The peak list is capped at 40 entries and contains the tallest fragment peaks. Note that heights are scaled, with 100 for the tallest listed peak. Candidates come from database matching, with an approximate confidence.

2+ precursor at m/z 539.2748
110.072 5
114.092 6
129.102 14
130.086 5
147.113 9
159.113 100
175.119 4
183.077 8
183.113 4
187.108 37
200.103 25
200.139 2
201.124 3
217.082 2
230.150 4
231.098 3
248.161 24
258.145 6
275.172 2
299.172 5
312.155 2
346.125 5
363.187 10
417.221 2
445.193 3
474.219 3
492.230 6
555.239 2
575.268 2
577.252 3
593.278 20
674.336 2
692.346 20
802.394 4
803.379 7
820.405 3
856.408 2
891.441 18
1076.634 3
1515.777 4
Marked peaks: 129.102 y1-H2O | 130.086 y1-NH3 | 147.113 y1 | 159.113 a2 | 183.113 internal VT-H2O | 187.108 b2 | 200.103 internal AQ | 201.124 internal VT | 217.082 internal DT | 230.150 a3 | 231.098 internal TE | 248.161 y2 | 258.145 b3 | 299.172 internal VAQ | 346.125 internal TED | 363.187 y3 | 445.193 internal VTED | 474.219 y4-H2O | 492.230 y4 | 575.268 y5-H2O | 593.278 y5 | 674.336 y6-H2O | 692.346 y6 | 802.394 y7-H2O | 803.379 y7-NH3 | 820.405 y7 | 891.441 y8
Suggested sequence: SVAQVTEDTK
Est. probability: 0.99
Not ruled out: -
Modifications: none; Calculated monoisotopic mass: 1076.5350 Da; Matched intensity: 88%; Cleavages seen: 8 of 9; Order taken from the database: S1-V2

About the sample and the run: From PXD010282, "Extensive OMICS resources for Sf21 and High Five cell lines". Organisms in this study: Spodoptera frugiperda and Trichoplusia ni. Sample details: strain: Sf21; material: cells; extract: tryptic peptides, high pH reversed-phase prefractionated; method: MaxQuant Andromeda peak list, HCD FTMS. The proteins were cleaved with trypsin. Multiply charged fragments may be listed at their singly charged m/z, since the data were charge-deconvoluted.